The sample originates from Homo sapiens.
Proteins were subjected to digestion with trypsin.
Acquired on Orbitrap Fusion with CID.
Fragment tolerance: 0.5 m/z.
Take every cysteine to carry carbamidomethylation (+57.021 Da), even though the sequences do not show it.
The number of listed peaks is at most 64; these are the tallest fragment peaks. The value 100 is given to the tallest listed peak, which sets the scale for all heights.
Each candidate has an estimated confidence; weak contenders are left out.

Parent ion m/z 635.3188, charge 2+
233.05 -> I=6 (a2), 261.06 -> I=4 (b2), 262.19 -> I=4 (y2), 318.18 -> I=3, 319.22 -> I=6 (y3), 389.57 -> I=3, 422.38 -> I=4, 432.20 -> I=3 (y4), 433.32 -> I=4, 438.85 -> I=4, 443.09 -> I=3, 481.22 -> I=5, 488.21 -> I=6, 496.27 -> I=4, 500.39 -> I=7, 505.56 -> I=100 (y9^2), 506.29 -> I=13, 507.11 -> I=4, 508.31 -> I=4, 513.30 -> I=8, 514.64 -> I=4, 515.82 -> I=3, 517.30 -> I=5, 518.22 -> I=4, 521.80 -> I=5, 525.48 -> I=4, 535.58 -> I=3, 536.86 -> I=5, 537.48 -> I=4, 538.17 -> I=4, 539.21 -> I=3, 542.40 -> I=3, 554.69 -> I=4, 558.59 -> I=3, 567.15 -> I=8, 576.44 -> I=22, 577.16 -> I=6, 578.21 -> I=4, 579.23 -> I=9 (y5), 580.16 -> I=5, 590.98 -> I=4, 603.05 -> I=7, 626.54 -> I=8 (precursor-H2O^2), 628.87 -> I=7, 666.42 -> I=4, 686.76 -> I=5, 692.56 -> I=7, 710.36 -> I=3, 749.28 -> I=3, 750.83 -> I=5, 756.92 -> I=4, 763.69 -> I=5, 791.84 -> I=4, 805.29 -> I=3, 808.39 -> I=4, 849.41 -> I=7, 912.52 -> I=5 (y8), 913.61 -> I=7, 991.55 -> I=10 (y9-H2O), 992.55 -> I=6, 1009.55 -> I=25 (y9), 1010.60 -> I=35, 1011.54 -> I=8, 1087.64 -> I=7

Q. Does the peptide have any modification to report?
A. No, there is none to report.

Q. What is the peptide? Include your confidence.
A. MEPGYLFLGSR, 0.99

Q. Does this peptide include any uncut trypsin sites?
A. No, none.

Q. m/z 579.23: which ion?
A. You are looking at y5 at m/z 579.23, which corresponds to the last 5 residues (FLGSR), charge 1+.